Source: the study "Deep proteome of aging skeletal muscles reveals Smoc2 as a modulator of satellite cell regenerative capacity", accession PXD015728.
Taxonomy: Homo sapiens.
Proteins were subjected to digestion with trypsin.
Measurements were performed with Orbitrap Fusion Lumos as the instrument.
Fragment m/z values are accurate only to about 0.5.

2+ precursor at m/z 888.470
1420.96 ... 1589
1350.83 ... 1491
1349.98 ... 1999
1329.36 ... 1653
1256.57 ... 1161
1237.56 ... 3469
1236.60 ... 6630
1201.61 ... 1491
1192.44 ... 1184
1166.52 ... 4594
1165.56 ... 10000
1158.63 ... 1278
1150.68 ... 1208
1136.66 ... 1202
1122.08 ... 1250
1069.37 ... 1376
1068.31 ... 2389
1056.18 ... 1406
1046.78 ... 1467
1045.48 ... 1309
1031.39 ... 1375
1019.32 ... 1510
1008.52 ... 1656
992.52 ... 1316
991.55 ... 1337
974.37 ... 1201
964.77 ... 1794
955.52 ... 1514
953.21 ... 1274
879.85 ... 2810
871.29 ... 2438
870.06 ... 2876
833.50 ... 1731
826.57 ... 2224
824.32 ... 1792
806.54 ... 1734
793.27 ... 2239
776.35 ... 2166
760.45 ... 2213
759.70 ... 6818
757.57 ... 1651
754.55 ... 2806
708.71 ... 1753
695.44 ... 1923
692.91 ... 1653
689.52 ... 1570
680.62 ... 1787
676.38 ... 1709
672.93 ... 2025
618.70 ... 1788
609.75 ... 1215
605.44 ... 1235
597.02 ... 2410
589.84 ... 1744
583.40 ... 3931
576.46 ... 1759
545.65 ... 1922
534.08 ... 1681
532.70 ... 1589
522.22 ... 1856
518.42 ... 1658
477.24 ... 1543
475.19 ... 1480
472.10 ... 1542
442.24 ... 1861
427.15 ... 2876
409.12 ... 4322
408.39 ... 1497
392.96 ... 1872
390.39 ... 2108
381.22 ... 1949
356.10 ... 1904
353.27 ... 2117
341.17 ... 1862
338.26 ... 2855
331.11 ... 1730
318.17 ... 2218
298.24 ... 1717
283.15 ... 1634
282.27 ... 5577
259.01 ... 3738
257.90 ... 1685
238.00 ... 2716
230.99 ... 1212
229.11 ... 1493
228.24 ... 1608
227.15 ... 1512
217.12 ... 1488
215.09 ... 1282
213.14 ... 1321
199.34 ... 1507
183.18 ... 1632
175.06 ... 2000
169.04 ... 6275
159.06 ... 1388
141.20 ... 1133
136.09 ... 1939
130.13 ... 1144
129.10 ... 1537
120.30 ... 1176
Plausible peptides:
  EEPAIAPIEHVLSGWK, probability 99%
Molecular formula: C82H126N20O24
Bond coverage: 7 of 15
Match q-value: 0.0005
From protein: U3 small nucleolar RNA-associated protein 14 homolog A (UTP14A, Q9BVJ6)
Measured neutral mass: 1774.925 Da
Order taken from the database: P7-I8, E9-L12, S13-K16
Marked peaks: 477.24 -> y4 | 955.52 -> y8 | 1165.56 -> y10 | 583.40 -> y10^2 | 1236.60 -> y11 | 759.70 -> y14^2 | 259.01 -> b2 | 356.10 -> b3 | 427.15 -> b4 | 409.12 -> b4-H2O | 522.22 -> b5-H2O | 230.99 -> a2 | 159.06 -> imm W | 1166.52 -> y10 13C | 1237.56 -> y11 13C